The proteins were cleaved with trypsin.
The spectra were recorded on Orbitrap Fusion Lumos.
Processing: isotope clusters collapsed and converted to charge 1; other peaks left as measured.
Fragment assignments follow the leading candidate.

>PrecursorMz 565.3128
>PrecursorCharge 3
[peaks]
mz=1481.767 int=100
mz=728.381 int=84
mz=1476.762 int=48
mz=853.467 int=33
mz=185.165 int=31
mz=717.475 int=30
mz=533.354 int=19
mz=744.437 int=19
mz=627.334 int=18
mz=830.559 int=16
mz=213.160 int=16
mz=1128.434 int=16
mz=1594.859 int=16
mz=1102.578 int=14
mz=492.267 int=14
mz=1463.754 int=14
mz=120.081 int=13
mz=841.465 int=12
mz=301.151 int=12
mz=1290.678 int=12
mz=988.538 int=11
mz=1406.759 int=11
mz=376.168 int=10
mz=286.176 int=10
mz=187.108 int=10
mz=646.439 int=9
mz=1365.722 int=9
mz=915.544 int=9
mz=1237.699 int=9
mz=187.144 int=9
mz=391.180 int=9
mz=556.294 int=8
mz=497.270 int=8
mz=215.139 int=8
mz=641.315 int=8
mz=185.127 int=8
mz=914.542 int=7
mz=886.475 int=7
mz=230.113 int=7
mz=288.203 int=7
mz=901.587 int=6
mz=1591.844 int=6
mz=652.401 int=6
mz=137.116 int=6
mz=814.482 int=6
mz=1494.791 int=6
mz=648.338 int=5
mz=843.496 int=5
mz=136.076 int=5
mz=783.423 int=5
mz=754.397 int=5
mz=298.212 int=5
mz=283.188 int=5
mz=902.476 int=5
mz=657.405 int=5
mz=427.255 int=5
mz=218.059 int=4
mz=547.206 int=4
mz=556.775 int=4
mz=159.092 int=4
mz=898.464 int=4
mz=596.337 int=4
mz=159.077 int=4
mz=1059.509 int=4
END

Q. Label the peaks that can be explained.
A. F immonium at 120.081 | y1 at 185.127 | a2 at 185.165 | int(IT-CO) at 187.144 | b2 at 213.160 | int(IT) at 215.139 | int(ITA) at 286.176 | y2 at 298.212 | y3 at 427.255 | y4 at 556.294 | y5 at 627.334 | y6 at 728.381 | y7 at 841.465 | b8 at 853.467 | y8 at 988.538 | y9 at 1102.578 | y13-H2O at 1463.754 | y13 at 1481.767 | y14 at 1594.859

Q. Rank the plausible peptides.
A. VLAGDK[Label:13C(6)15N(2)]NFITAEELR[Label:13C(6)15N(4)]
Probability correct: 0.99

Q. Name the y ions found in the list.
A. y1, y2, y3, y4, y5, y6, y7, y8, y9, y13 and y14.

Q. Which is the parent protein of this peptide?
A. Alpha-actinin-4 (ACTN4, O43707), residues 854 to 868.

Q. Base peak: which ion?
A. m/z 1481.767 corresponds to y13, i.e. the last 13 residues (AGDKNFITAEELR), charge 1+.

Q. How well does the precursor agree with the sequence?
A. Calc. m/z 565.3128, error 0.0 ppm.